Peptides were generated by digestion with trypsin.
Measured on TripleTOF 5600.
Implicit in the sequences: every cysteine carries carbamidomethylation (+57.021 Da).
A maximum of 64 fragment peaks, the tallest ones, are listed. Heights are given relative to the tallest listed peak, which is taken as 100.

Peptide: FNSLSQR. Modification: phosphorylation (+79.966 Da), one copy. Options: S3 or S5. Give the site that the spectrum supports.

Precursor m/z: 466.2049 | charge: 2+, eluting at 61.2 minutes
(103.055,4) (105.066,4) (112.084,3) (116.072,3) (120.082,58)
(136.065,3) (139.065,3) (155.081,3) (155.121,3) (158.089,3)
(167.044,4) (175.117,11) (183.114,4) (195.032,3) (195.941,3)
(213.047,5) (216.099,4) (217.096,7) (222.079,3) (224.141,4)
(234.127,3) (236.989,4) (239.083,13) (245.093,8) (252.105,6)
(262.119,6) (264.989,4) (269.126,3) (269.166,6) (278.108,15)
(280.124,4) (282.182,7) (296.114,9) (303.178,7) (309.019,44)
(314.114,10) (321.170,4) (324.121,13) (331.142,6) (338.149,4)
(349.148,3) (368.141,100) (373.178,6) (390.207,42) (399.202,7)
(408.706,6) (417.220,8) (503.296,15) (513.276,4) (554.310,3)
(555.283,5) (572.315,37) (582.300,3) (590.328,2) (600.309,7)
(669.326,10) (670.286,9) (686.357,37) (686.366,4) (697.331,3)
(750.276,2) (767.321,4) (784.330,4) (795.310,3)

The modification is on S3: FNS[+79.9663]LSQR. Placement on S3 fits y3 at 390.207 and y4 at 503.296; placement on S5 does not.

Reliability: near certain
Interpreted peaks:
120.082 → imm F
390.207 → y3
686.357 → y6-H3PO4
572.315 → y5-H3PO4
503.296 → y4
175.117 → y1
670.286 → y5
245.093 → b2-NH3
417.220 → precursor-H3PO4^2
303.178 → y2
262.119 → b2
373.178 → y3-NH3
331.142 → b3-H3PO4
784.330 → y6
158.089 → y1-NH3
234.127 → a2